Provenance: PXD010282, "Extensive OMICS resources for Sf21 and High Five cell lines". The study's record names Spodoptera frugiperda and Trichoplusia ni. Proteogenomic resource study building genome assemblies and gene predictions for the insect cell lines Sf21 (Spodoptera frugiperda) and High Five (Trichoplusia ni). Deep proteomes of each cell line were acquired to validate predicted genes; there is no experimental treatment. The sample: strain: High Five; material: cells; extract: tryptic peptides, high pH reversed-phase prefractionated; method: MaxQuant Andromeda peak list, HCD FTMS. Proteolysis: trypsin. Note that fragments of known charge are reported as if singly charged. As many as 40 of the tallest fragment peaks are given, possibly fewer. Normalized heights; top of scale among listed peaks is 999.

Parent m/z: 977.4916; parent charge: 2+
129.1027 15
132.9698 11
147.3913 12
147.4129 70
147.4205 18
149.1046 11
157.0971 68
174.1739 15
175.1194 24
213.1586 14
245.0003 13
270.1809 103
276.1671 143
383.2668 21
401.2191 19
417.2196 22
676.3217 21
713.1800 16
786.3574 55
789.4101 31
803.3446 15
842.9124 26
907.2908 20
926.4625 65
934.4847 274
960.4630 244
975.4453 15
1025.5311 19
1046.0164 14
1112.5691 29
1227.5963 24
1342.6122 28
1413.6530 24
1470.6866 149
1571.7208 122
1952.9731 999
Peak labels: 175.1194 y1, 417.2196 y4, 676.3217 y6, 789.4101 y7, 926.4625 y8, 1025.5311 y9, 1112.5691 y10, 1227.5963 y11, 1342.6122 y12, 1413.6530 y13, 1470.6866 y14, 1571.7208 y15, 786.3574 y15^2, 842.9124 y16^2, 157.0971 b1, 270.1809 b2, 383.2668 b3, 129.1027 a1
Match: (carb)-LLLTGADDSVHLMQQGGR
ID confidence: 85%
Other candidates: nothing close
Modified residues: carbamylation on the N-terminus
Calculated monoisotopic mass: 1952.9738 Da
Precursor error: -2.6 ppm
Source protein: ER membrane protein complex subunit 1 (LOC113496338, A0A7E5VSR4)
Residues: 356-373
Organism: Trichoplusia ni
Precursor neutral mass: 1952.969 Da
Order taken from the database: M13-Q14, Q15-G17